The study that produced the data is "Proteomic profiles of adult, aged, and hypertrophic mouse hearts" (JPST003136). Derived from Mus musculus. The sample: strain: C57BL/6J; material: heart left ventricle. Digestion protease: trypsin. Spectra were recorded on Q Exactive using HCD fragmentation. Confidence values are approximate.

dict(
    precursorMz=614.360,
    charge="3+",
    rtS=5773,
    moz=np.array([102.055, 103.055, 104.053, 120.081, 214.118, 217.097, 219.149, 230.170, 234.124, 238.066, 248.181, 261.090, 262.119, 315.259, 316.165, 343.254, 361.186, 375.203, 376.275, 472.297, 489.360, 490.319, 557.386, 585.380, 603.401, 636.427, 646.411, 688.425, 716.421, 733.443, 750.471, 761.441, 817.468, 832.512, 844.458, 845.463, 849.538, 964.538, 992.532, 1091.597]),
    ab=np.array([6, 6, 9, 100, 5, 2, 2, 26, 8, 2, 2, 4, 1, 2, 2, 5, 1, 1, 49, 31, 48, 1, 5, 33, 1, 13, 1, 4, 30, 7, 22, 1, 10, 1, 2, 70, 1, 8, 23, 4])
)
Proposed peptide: [TMT6plex]-LEIMEFVNFLK[TMT6plex]
Confidence: almost certain
Formula: C82[13C]8H143N15[15N]2O21S | Residues whose order the peaks leave open: none
Marked peaks: 376.275 y1; 489.360 y2; 636.427 y3; 750.471 y4; 849.538 y5; 343.254 b1; 472.297 b2; 585.380 b3; 716.421 b4; 845.463 b5; 992.532 b6; 1091.597 b7; 733.443 y4-NH3; 832.512 y5-NH3; 315.259 a1; 557.386 a3; 688.425 a4; 817.468 a5; 964.538 a6; 214.118 internal-VN; 234.124 internal-NF-CO; 261.090 internal-ME; 262.119 internal-NF; 361.186 internal-FVN; 375.203 internal-NFL; 102.055 imm. E; 104.053 imm. M; 120.081 imm. F; 230.170 intact tag